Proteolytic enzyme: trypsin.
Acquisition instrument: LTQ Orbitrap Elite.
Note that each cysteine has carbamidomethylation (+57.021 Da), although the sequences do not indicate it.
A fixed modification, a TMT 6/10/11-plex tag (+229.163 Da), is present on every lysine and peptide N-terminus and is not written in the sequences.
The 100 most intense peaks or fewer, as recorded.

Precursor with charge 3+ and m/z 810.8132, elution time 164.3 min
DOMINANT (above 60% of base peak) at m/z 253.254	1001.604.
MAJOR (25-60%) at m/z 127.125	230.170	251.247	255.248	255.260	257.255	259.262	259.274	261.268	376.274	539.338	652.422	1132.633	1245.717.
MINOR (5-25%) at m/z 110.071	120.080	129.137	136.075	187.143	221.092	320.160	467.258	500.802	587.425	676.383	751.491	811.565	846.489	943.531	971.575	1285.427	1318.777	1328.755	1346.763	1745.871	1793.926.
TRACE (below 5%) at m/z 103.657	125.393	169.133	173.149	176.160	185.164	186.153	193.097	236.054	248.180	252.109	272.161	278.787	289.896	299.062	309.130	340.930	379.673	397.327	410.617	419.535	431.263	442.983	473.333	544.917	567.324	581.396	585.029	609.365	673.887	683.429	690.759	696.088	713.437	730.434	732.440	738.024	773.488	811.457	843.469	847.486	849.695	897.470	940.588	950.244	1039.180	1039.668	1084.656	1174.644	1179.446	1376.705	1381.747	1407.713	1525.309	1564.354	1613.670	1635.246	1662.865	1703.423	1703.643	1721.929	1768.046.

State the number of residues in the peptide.
A total of 15 residues.

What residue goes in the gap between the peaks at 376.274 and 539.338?
The spacing of 163.064 matches tyrosine (Y), whose residue mass is 163.063.

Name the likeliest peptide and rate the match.
KEGLDMLTIGYVIYK
Reliability: confident, 99%

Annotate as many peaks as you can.
m/z 127.125: tag reporter
m/z 129.137: tag reporter
m/z 136.075: immonium Y
m/z 230.170: whole tag
m/z 272.161: int(TIG)
m/z 320.160: int(GYV)
m/z 376.274: y1
m/z 539.338: y2
m/z 587.425: b1
m/z 652.422: y3
m/z 673.887: b8^2
m/z 730.434: b9^2
m/z 751.491: y4
m/z 773.488: b3
m/z 971.575: y6
m/z 1001.604: b5
m/z 1084.656: y7
m/z 1132.633: b6
m/z 1245.717: b7
m/z 1318.777: a8
m/z 1328.755: b8-H2O
m/z 1346.763: b8

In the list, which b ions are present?
b1, b3, b5, b6, b7, b8 and b9.